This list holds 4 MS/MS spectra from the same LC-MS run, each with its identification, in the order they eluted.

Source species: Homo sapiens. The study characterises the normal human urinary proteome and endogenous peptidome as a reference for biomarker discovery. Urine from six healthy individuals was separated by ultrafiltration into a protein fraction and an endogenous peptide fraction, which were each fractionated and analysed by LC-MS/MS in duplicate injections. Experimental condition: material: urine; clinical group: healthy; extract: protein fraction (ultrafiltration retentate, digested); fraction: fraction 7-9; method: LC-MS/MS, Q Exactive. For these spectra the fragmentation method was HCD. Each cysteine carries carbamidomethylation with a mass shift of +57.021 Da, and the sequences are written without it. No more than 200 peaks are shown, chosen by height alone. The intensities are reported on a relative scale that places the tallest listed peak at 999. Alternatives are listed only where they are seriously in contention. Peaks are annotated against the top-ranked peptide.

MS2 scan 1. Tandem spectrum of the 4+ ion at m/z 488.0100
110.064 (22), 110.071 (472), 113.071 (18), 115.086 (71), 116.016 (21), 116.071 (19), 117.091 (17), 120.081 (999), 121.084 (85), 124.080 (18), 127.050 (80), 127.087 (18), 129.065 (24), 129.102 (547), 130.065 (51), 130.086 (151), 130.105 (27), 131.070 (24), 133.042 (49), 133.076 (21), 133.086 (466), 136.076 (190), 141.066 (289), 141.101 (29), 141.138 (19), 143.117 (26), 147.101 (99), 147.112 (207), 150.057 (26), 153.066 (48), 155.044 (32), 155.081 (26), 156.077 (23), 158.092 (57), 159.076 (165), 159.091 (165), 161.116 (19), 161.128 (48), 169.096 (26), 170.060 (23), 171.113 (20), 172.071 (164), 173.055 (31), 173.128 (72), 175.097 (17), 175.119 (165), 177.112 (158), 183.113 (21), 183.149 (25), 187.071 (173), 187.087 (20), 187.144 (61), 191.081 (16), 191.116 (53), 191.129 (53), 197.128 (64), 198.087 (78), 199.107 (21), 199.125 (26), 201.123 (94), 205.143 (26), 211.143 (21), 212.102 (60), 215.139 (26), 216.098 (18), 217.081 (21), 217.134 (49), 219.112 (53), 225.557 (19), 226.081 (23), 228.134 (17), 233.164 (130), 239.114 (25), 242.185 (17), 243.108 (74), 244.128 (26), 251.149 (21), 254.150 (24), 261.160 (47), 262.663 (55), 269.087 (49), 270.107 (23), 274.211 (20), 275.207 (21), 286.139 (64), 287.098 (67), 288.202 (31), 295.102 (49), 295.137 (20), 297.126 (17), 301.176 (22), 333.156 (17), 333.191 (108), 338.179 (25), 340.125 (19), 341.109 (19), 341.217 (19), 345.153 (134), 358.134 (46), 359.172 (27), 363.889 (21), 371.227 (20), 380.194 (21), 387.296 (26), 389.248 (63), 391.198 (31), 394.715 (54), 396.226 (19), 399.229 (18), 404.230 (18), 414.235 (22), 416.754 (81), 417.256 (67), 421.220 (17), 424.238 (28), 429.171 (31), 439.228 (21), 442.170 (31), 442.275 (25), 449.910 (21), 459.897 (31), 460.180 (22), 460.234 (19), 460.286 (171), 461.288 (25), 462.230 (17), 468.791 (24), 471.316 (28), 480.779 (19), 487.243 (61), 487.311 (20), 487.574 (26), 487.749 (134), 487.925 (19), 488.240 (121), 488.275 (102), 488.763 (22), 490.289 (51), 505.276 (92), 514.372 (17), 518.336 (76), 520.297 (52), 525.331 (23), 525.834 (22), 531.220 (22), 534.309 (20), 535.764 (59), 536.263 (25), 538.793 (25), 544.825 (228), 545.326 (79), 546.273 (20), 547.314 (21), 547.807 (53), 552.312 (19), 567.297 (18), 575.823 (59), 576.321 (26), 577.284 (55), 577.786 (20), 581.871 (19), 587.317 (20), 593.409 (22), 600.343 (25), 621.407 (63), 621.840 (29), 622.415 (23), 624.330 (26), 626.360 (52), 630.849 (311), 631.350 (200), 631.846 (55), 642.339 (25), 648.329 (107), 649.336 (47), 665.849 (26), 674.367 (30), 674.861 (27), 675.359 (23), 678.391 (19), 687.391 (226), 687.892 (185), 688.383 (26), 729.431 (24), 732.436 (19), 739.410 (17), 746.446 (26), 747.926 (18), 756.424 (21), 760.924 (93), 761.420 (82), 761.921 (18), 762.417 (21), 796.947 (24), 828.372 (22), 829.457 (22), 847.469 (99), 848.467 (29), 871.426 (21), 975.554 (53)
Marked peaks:
147.112 → y1
333.191 → y2
404.230 → y3
505.276 → y4
732.436 → y6
847.469 → y7
424.238 → y7++
975.554 → y8
544.825 → y9++
630.849 → y11++
687.391 → y12++
760.924 → y13++
187.071 → b2
358.134 → b4
429.171 → b5
129.102 → y1-H2O
130.086 → y1-NH3
587.317 → y5-NH3
829.457 → y7-H2O
621.840 → y11-H2O++
678.391 → y12-H2O++
226.081 → b3-H2O
340.125 → b4-H2O
341.109 → b4-NH3
159.076 → a2
216.098 → a3
243.108 → internal GNA
286.139 → internal IGD
287.098 → internal DGN
333.156 → internal NAF
359.172 → internal TAW
414.235 → internal GDIK
120.081 → imm. F
159.091 → imm. W
121.084 → imm. F isotope
130.105 → y1-H2O isotope
545.326 → y9++ isotope
631.350 → y11++ isotope
631.846 → y11++ 2nd isotope
687.892 → y12++ isotope
761.420 → y13++ isotope
761.921 → y13++ 2nd isotope
762.417 → y13++ 3rd isotope
848.467 → y7 isotope
First choice: ADGNAFIGDIKDKVTAWK [99%]

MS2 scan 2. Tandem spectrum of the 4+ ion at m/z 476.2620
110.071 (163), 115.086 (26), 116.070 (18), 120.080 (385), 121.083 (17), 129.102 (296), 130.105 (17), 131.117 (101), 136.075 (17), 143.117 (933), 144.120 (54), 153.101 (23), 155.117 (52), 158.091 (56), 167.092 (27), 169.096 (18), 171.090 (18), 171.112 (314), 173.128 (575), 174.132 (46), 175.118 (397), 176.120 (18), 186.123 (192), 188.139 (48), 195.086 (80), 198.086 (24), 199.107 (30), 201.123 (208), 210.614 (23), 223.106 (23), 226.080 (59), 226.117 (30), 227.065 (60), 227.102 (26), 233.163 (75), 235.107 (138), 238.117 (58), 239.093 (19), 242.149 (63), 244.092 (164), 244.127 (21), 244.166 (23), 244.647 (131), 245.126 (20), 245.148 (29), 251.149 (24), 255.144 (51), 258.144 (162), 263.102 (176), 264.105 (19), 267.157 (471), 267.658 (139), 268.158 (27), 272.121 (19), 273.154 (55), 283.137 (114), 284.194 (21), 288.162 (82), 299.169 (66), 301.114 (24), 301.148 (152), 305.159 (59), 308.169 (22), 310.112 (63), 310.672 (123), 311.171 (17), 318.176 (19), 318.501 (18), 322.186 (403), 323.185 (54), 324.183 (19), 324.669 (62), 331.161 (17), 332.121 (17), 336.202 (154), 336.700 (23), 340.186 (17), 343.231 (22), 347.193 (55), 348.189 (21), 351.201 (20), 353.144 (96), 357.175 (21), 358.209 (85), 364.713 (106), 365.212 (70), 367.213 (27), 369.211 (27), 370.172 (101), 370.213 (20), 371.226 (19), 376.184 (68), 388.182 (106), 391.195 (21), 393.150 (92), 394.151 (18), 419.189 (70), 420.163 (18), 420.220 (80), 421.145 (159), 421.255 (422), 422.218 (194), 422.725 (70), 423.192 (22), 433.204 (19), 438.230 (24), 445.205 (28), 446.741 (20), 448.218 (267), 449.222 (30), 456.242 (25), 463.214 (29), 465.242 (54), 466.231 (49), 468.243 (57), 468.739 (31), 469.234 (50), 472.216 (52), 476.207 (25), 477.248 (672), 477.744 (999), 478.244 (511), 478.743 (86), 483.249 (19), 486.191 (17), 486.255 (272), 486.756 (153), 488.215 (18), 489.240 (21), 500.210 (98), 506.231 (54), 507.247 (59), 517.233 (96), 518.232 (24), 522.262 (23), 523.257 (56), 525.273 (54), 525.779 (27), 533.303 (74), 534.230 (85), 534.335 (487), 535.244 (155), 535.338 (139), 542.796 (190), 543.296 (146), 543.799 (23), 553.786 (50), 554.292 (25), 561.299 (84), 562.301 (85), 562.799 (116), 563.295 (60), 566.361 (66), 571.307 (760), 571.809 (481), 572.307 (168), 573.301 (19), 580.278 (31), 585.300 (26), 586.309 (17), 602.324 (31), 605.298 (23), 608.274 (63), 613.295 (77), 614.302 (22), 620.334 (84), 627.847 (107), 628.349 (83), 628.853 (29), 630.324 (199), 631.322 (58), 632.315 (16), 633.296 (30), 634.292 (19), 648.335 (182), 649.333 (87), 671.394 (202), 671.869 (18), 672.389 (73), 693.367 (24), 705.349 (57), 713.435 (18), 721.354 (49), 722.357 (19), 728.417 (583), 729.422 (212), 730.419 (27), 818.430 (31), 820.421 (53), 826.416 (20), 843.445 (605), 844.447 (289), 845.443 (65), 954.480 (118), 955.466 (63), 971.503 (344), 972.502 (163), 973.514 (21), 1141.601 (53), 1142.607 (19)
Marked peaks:
175.118 → y1
322.186 → y2
421.255 → y3
534.335 → y4
671.394 → y5
336.202 → y5++
728.417 → y6
364.713 → y6++
843.445 → y7
971.503 → y8
486.255 → y8++
542.796 → y9++
1141.601 → y10
571.307 → y10++
627.847 → y11++
186.123 → b2
301.148 → b3
448.218 → b4
561.299 → b5
648.335 → b6
324.669 → b6++
818.430 → b8
158.091 → y1-NH3
305.159 → y2-NH3
826.416 → y7-NH3
954.480 → y8-NH3
562.301 → y10-H2O++
562.799 → y10-NH3++
169.096 → b2-NH3
283.137 → b3-H2O
630.324 → b6-H2O
273.154 → a3
420.220 → a4
533.303 → a5
620.334 → a6
143.117 → internal LG-CO
167.092 → internal GH-CO
171.112 → internal LG
173.128 → internal IS-CO
195.086 → internal GH
201.123 → internal IS
235.107 → internal DF-CO
242.149 → internal LQ
244.092 → internal QD
244.127 → internal KD
251.149 → internal HL
258.144 → internal SLG
263.102 → internal DF
284.194 → internal LGL
299.169 → internal GLQ
301.114 → internal QDG
308.169 → internal GHL
310.112 → internal DGH
348.189 → internal FIS
357.175 → internal LQD
371.226 → internal ISLG
376.184 → internal DFI
391.195 → internal KDF
463.214 → internal DFIS
110.071 → imm. H
120.080 → imm. F
121.083 → imm. F isotope
144.120 → internal LG-CO isotope
174.132 → internal IS-CO isotope
176.120 → y1 isotope
264.105 → internal DF isotope
336.700 → y5++ isotope
365.212 → y6++ isotope
449.222 → b4 isotope
486.756 → y8++ isotope
535.338 → y4 isotope
543.296 → y9++ isotope
543.799 → y9++ 2nd isotope
563.295 → y10-NH3++ isotope
571.809 → y10++ isotope
572.307 → y10++ 2nd isotope
628.349 → y11++ isotope
628.853 → y11++ 2nd isotope
631.322 → b6-H2O isotope
649.333 → b6 isotope
729.422 → y6 isotope
730.419 → y6 2nd isotope
844.447 → y7 isotope
845.443 → y7 2nd isotope
972.502 → y8 isotope
973.514 → y8 2nd isotope
1142.607 → y10 isotope
First choice: GKDFISLGLQDGHLVFR [99%]

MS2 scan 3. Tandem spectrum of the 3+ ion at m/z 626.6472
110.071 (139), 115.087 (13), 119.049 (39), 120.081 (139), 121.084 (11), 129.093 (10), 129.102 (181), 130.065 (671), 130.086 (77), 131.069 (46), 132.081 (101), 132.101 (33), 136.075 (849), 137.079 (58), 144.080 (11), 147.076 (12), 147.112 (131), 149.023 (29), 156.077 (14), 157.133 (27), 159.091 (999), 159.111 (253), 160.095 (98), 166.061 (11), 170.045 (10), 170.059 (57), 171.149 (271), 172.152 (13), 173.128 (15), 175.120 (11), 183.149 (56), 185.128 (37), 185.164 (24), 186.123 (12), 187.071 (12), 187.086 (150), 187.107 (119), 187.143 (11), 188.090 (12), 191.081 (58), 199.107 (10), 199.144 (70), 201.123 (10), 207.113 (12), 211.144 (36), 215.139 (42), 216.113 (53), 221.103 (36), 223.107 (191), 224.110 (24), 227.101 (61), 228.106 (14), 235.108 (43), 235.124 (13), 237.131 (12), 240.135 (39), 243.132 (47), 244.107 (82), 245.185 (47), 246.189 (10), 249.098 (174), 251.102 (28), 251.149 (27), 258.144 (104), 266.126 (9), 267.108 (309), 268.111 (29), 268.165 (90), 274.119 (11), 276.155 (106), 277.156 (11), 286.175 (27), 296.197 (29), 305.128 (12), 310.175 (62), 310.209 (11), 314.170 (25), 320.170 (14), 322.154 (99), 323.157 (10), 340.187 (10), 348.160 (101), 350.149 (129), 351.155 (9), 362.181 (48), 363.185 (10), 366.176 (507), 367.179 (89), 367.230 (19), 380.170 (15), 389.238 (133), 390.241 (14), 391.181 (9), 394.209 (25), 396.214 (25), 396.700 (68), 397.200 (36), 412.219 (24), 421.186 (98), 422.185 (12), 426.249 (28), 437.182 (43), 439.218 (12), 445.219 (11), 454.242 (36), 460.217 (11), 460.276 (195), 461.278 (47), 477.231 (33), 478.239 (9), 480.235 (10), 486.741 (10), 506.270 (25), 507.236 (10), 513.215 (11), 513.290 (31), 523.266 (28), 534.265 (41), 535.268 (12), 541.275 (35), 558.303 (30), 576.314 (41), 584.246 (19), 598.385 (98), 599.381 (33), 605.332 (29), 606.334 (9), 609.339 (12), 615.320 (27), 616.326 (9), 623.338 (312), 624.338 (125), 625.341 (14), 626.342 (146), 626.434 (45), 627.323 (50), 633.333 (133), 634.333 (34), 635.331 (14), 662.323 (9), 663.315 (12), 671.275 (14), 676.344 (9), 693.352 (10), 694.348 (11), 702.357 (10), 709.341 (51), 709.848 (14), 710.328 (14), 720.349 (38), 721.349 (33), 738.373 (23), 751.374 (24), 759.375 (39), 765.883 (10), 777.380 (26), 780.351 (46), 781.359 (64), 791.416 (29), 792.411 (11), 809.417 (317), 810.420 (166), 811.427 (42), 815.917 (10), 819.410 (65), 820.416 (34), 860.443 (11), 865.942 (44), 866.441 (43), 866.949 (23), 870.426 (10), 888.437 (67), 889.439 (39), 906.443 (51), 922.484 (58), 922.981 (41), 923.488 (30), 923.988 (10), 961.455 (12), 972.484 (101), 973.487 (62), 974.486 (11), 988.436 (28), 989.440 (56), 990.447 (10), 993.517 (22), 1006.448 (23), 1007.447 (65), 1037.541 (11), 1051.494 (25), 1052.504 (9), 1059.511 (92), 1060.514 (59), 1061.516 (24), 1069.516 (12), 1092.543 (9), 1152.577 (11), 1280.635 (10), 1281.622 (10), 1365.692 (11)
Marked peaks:
147.112 → y1
276.155 → y2
389.238 → y3
460.276 → y4
623.338 → y5
809.417 → y6
972.484 → y7
486.741 → y7++
1059.511 → y8
267.108 → b2
366.176 → b3
576.314 → b5
633.333 → b6
819.410 → b7
906.443 → b8
1069.516 → b9
129.102 → y1-H2O
130.086 → y1-NH3
258.144 → y2-H2O
605.332 → y5-H2O
396.700 → y6-NH3++
865.942 → y14-H2O++
249.098 → b2-H2O
445.219 → b4-H2O
558.303 → b5-H2O
615.320 → b6-H2O
888.437 → b8-H2O
1051.494 → b9-H2O
791.416 → a7
157.133 → internal AL-CO
183.149 → internal PL-CO
185.128 → internal AL
207.113 → internal YA-CO
211.144 → internal PL
215.139 → internal LE-CO
216.113 → internal GW-CO
223.107 → internal SY-CO
235.108 → internal YA
243.132 → internal LE
244.107 → internal GW
251.102 → internal SY
268.165 → internal PLG
274.119 → internal WS
310.209 → internal VPL
314.170 → internal ALE
322.154 → internal YW-CO
350.149 → internal YW
421.186 → internal WYA
437.182 → internal WSY
454.242 → internal PLGW
477.231 → internal YALE
513.215 → internal YWY
534.265 → internal WYAL
541.275 → internal PLGWS
584.246 → internal YWYA
110.071 → imm. H
136.075 → imm. Y
159.091 → imm. W
137.079 → imm. Y isotope
160.095 → imm. W isotope
224.110 → internal SY-CO isotope
268.111 → b2 isotope
277.156 → y2 isotope
323.157 → internal YW-CO isotope
351.155 → internal YW isotope
367.179 → b3 isotope
390.241 → y3 isotope
397.200 → y6-NH3++ isotope
422.185 → internal WYA isotope
461.278 → y4 isotope
478.239 → internal YALE isotope
535.268 → internal WYAL isotope
606.334 → y5-H2O isotope
616.326 → b6-H2O isotope
624.338 → y5 isotope
625.341 → y5 2nd isotope
634.333 → b6 isotope
635.331 → b6 2nd isotope
810.420 → y6 isotope
811.427 → y6 2nd isotope
820.416 → b7 isotope
866.441 → y14-H2O++ isotope
866.949 → y14-H2O++ 2nd isotope
889.439 → b8-H2O isotope
973.487 → y7 isotope
974.486 → y7 2nd isotope
1052.504 → b9-H2O isotope
1060.514 → y8 isotope
1061.516 → y8 2nd isotope
First choice: EHVPLGWSYWYALEK [99%]

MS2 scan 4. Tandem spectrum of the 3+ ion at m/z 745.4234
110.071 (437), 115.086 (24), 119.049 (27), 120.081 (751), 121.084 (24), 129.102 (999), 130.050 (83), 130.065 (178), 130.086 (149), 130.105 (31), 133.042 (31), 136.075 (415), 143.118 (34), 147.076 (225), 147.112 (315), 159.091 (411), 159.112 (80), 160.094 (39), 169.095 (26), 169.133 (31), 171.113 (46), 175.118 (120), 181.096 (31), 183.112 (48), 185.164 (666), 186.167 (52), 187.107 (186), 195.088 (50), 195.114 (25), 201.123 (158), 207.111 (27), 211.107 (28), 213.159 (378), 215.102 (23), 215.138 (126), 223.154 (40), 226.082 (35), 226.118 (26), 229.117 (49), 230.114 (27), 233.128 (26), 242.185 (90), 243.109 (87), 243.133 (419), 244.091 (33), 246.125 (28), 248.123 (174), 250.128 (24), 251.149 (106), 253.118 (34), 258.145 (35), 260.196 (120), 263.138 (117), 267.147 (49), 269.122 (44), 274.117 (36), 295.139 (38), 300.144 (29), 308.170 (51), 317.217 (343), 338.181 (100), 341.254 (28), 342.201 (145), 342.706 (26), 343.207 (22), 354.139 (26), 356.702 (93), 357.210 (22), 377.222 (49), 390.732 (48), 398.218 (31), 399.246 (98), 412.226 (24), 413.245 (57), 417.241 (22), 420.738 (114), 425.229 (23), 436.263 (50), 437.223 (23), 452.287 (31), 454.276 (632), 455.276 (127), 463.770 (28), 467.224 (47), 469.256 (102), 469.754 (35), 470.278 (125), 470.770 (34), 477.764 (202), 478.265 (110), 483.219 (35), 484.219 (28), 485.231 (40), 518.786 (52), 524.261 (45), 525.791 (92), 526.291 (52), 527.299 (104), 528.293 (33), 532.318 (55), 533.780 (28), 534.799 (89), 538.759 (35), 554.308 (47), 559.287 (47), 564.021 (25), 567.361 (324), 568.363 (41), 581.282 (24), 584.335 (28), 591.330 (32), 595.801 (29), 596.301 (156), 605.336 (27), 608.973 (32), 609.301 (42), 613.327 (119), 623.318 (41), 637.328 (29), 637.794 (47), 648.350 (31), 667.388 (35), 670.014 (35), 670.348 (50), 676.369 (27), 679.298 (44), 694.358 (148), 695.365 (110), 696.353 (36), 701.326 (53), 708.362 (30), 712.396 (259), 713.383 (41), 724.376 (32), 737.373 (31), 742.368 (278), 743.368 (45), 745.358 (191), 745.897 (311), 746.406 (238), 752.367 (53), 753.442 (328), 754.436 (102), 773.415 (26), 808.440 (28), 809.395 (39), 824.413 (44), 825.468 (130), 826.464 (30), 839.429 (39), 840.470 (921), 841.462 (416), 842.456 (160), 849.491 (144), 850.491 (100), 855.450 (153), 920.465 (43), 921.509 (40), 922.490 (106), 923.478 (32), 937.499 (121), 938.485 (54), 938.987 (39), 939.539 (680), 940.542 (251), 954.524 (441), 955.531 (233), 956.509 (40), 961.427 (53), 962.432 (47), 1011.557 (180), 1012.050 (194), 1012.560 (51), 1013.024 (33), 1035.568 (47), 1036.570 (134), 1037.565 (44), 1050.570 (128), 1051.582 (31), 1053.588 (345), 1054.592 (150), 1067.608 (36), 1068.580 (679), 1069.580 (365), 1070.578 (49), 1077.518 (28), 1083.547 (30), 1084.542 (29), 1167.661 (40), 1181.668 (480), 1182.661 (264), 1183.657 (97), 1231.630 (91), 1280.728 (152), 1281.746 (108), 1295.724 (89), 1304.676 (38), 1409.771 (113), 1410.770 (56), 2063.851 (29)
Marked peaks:
147.112 → y1
260.196 → y2
317.217 → y3
159.112 → y3++
454.276 → y4
567.361 → y5
753.442 → y6
377.222 → y6++
840.470 → y7
420.738 → y7++
939.539 → y8
470.278 → y8++
1068.580 → y9
534.799 → y9++
1181.668 → y10
591.330 → y10++
1280.728 → y11
1409.771 → y12
1011.557 → y17++
213.159 → b2
341.254 → b3
584.335 → b5
712.396 → b6
356.702 → b6++
413.245 → b7++
954.524 → b8
477.764 → b8++
1053.588 → b9
527.299 → b9++
1295.724 → b11
129.102 → y1-H2O
130.086 → y1-NH3
242.185 → y2-H2O
436.263 → y4-H2O
412.226 → y7-NH3++
1050.570 → y9-H2O
525.791 → y9-H2O++
452.287 → b4-H2O
937.499 → b8-NH3
469.256 → b8-NH3++
1035.568 → b9-H2O
1036.570 → b9-NH3
518.786 → b9-NH3++
185.164 → a2
143.118 → internal GL-CO
169.095 → internal VS-H2O
171.113 → internal GL
187.107 → internal VS
195.088 → internal HG
201.123 → internal EV-CO
211.107 → internal EV-H2O
215.138 → internal LE-CO
223.154 → internal LH-CO
226.082 → internal EN-H2O
229.117 → internal EV
243.109 → internal NQ
243.133 → internal LE
244.091 → internal EN
246.125 → internal SW-CO
251.149 → internal LH
258.145 → internal KE
274.117 → internal SW
308.170 → internal LHG
342.201 → internal LEV
485.231 → internal ENQL
524.261 → internal SWLH
110.071 → imm. H
159.091 → imm. W
160.094 → imm. W isotope
186.167 → a2 isotope
343.207 → internal LEV isotope
455.276 → y4 isotope
469.754 → b8-NH3++ isotope
478.265 → b8++ isotope
526.291 → y9-H2O++ isotope
568.363 → y5 isotope
940.542 → y8 isotope
955.531 → b8 isotope
1012.050 → y17++ isotope
1012.560 → y17++ 2nd isotope
1037.565 → b9-NH3 isotope
1051.582 → y9-H2O isotope
1054.592 → b9 isotope
1069.580 → y9 isotope
1070.578 → y9 2nd isotope
1410.770 → y12 isotope
First choice: VLKENQLEVLEVSWLHGLK [99%]